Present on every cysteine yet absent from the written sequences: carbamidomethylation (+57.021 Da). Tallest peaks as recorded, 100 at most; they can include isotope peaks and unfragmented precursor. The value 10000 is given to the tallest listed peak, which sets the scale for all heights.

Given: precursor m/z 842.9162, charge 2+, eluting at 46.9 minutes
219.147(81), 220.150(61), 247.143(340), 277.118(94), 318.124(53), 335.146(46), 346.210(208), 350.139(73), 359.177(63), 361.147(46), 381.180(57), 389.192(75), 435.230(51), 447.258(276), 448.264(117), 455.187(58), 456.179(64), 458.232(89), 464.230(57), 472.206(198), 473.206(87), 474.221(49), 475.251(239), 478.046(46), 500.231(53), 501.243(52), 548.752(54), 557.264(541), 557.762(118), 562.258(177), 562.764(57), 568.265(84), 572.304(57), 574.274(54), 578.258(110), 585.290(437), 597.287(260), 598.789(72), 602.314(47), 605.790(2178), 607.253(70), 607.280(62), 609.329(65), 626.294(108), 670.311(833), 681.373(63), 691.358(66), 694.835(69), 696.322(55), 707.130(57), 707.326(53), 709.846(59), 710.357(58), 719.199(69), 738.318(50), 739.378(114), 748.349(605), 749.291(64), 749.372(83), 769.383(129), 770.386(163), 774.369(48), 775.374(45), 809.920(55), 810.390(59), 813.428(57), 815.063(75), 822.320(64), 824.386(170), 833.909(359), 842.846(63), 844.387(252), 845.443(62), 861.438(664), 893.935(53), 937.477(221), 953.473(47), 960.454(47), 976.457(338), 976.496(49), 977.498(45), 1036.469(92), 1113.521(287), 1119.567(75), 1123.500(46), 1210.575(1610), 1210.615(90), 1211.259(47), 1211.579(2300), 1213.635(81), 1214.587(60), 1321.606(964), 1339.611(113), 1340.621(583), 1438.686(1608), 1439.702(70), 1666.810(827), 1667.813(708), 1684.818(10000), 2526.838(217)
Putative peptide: FVVEPHDLYLHCR, very strong
Backbone bonds with an ion: 11 of 12; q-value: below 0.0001
Explained peaks:
m/z 219.147: a2
m/z 247.143: b2
m/z 318.124: y2-NH3
m/z 335.146: y2
m/z 346.210: b3
m/z 447.258: a4
m/z 448.264: a4 iso1
m/z 455.187: y3-NH3
m/z 472.206: y3
m/z 473.206: y3 iso1
m/z 475.251: b4
m/z 548.752: y8-NH3^2
m/z 557.264: y8^2
m/z 557.762: y8^2 iso1
m/z 568.265: y4-NH3
m/z 572.304: b5
m/z 585.290: y4
m/z 605.790: y9^2
m/z 626.294: int. PHDLY
m/z 670.311: y10^2
m/z 691.358: b6-H2O
m/z 739.378: int. PHDLYL
m/z 748.349: y5
m/z 769.383: y12^2
m/z 824.386: b7
m/z 833.909: prec-H2O^2
m/z 861.438: y6
m/z 937.477: b8
m/z 976.457: y7
m/z 1113.521: y8
m/z 1210.575: y9
m/z 1211.579: y9 iso1
m/z 1213.635: b10
m/z 1321.606: y10-H2O
m/z 1339.611: y10
m/z 1438.686: y11
m/z 1684.818: prec

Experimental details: Digestion enzyme: trypsin. The mass spectrometer was timsTOF Pro.